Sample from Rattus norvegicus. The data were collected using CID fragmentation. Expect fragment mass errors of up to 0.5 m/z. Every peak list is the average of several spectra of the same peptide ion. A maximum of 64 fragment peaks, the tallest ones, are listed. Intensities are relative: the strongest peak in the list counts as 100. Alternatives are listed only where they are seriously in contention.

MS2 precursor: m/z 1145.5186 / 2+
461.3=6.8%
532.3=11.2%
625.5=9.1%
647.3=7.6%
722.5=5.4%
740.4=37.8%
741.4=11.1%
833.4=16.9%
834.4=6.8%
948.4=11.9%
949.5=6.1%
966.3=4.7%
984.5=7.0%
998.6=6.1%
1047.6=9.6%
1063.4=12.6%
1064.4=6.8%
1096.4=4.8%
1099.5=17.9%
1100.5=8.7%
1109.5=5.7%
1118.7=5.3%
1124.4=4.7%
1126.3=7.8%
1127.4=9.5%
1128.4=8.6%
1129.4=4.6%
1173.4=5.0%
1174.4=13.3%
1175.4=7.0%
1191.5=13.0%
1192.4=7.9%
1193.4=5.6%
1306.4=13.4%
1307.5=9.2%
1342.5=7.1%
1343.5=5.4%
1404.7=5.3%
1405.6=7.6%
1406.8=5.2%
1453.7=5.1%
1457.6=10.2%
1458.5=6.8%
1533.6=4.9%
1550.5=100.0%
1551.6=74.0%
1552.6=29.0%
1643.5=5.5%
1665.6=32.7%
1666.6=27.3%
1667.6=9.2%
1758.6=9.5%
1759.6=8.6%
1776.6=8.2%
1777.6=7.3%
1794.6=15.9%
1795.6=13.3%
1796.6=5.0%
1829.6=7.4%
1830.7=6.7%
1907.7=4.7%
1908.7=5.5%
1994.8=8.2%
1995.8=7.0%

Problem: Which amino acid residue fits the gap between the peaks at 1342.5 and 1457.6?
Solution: Observed difference: 115.1. Matching residue: aspartate (D). Residue mass: 115.0.

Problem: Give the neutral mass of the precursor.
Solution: With 1.00728 as the proton mass, (m/z − 1.00728) × 2 = 2289.023 Da.

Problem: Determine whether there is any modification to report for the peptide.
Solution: None to report.

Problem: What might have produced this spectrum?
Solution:
#1 PVVSIEDPFDQDDWDAWQK: high, 99%

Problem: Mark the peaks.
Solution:
m/z 1550.5: y12
m/z 1551.6: y12 iso1
m/z 740.4: b7
m/z 1665.6: y13
m/z 1666.6: y13 iso1
m/z 1099.5: b10
m/z 833.4: y6
m/z 1794.6: y14
m/z 1306.4: y10
m/z 1795.6: y14 iso1
m/z 1174.4: y9-NH3
m/z 1191.5: y9
m/z 1063.4: y8
m/z 948.4: y7
m/z 532.3: y4
m/z 741.4: b7 iso1
m/z 1457.6: b13
m/z 1047.6: y17(2+)
m/z 1758.6: b15
m/z 1307.5: y10 iso1
m/z 625.5: b6
m/z 1100.5: b10 iso1
m/z 1759.6: b15 iso1
m/z 1776.6: y14-H2O
m/z 1994.8: y16
m/z 1192.4: y9 iso1
m/z 647.3: y5
m/z 1342.5: b12
m/z 984.5: b9
m/z 1995.8: y16 iso1
m/z 1175.4: y9-NH3 iso1
m/z 834.4: y6 iso1
m/z 1458.5: b13 iso1
m/z 1064.4: y8 iso1
m/z 461.3: y3
m/z 949.5: y7 iso1
m/z 1908.7: y15 iso1
m/z 1343.5: b12 iso1
m/z 1453.7: y11
m/z 1173.4: y9-H2O
m/z 1533.6: y12-NH3
m/z 1907.7: y15

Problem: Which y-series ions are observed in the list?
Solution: y3, y4, y5, y6, y7, y8, y9, y10, y11, y12, y13, y14, y15, y16 and y17.